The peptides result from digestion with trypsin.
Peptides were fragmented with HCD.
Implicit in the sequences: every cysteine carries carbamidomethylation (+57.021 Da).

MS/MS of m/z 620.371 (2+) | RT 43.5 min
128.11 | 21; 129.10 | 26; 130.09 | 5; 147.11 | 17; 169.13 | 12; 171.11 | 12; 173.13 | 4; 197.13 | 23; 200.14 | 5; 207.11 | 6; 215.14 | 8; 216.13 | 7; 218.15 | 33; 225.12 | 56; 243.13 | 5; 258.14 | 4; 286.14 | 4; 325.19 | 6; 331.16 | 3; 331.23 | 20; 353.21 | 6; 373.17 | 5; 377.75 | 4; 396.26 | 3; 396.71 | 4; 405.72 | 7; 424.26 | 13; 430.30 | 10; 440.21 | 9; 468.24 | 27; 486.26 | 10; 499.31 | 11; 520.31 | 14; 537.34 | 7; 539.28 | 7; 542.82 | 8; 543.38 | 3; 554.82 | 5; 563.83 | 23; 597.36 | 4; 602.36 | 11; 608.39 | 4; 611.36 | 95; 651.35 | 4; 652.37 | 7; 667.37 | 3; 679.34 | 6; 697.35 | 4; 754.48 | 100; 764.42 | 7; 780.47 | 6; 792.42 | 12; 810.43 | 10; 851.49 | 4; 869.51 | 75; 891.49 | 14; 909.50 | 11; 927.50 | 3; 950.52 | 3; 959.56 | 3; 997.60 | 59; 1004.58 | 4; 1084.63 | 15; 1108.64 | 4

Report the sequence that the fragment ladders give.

The precursor m/z of 620.371 at charge 2+ translates to a neutral mass of 1238.727 Da.

Starting from water plus a proton (19.018), the y series reads from the C-terminus:
y1 147.11: +128.09 = K
y2 218.15: +71.04 = A
y3 331.23: +113.08 = L/I
y4 430.30: +99.07 = V
y5 543.38: +113.08 = L/I
y7 754.48: +211.10 = maybe N + P; order not shown
y8 869.51: +115.03 = D
y9 997.60: +128.09 = K
y10 1084.63: +87.03 = S
Delta mass, final y ion to intact peptide (MH+): 155.10 = L/I with the terminal +42.01

b ions read from the N-terminal end; the starting point is a proton (1.007):
b2 243.13: +242.12 = maybe E + L/I, or K + N; order not shown
b4 486.26: +243.13 = maybe D + K, or R + S; order not shown
b6 697.35: +211.09 = maybe N + P; order not shown
b7 810.43: +113.08 = L/I
b8 909.50: +99.07 = V
How far from the last b ion to MH+ minus water? 312.22 = a gap (residues unknown)

These steps get as far as [Acetyl]-LSKD{211.09}LVLAK, leaving the gaps open. I and L are not distinguished.

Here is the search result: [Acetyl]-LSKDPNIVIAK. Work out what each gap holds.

211.09 = PN (calculated 211.096)
The whole peptide comes to 1238.723 Da, against 1238.727 measured.

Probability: 99%
Ions assigned:
128.11,a1
129.10,y1-H2O
130.09,y1-NH3
147.11,y1
200.14,y2-H2O
215.14,a2
216.13,int. SK
218.15,y2
225.12,b2-H2O
243.13,b2
325.19,int. PNI
331.23,y3
353.21,b3-H2O
377.75,y7^2
396.71,b7-H2O^2
405.72,b7^2
424.26,int. PNIV
430.30,y4
440.21,int. DPNI
468.24,b4-H2O
486.26,b4
499.31,y9^2
537.34,int. PNIVI
542.82,y10^2
543.38,y5
611.36,precursor-H2O^2
679.34,b6-H2O
697.35,b6
754.48,y7
792.42,b7-H2O
810.43,b7
851.49,y8-H2O
869.51,y8
891.49,b8-H2O
909.50,b8
997.60,y9
1004.58,b9-H2O
1084.63,y10